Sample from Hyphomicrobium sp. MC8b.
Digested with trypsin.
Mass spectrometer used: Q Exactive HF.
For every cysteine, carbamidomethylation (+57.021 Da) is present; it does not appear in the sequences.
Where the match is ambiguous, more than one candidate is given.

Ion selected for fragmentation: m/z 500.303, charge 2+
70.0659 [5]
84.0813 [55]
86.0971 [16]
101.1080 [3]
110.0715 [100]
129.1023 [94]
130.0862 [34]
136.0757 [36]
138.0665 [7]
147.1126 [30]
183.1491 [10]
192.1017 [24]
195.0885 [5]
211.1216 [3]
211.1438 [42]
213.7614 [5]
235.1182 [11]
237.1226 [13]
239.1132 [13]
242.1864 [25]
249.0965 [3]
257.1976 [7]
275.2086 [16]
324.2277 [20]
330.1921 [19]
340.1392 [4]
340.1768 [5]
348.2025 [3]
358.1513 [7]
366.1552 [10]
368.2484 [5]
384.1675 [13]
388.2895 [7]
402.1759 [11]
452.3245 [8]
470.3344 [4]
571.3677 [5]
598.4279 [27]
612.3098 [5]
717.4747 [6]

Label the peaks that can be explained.
147.1126 y1 +K, 275.2086 y2 +K, 388.2895 y3 +L, 598.4279 y5 +PL, 368.2484 y6^2+ +H, 402.1759 b3 +YTH, 612.3098 b5 +PL, 129.1023 y1-H2O, 130.0862 y1-NH3, 257.1976 y2-H2O, 384.1675 b3-H2O, 237.1226 a2, 183.1491 internal PL-CO, 211.1438 internal PL, 235.1182 internal HP, 239.1132 internal TH, 242.1864 internal LK, 324.2277 internal PLL, 348.2025 internal HPL, 452.3245 internal PLLK, 70.0659 imm(P), 84.0813 imm(K-NH3), 86.0971 imm(L/I), 101.1080 imm(K), 110.0715 imm(H), 136.0757 imm(Y)

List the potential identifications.
YTHPLLKK
ID confidence: high

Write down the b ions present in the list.
b3 and b5.

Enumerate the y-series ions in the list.
y1, y2, y3, y5 and y6.